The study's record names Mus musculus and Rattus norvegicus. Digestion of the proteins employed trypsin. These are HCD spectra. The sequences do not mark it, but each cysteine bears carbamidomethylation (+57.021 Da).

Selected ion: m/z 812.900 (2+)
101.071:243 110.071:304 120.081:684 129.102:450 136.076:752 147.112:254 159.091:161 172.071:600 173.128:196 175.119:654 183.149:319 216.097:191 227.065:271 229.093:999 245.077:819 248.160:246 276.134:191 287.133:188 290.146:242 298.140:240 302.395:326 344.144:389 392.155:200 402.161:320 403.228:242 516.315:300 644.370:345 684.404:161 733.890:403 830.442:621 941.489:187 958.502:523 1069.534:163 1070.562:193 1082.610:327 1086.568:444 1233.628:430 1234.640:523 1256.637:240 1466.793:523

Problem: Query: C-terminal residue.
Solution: R = arginine.

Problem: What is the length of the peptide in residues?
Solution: Residues: 13.

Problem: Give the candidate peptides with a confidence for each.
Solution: NGGYFQQWQLLDR, high

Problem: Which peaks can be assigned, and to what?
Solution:
- 101.071: Q immonium
- 120.081: F immonium
- 136.076: Y immonium
- 159.091: W immonium
- 172.071: b(2)
- 175.119: y(1)
- 229.093: b(3)
- 276.134: int(FQ)
- 290.146: y(2)
- 392.155: b(4)
- 403.228: y(3)
- 516.315: y(4)
- 644.370: y(5)
- 830.442: y(6)
- 941.489: y(7)-NH3
- 958.502: y(7)
- 1069.534: y(8)-NH3
- 1086.568: y(8)
- 1233.628: y(9)
- 1234.640: y(9) M+1

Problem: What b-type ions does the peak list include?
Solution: b2, b3 and b4.

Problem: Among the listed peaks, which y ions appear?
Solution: y1, y2, y3, y4, y5, y6, y7, y8 and y9.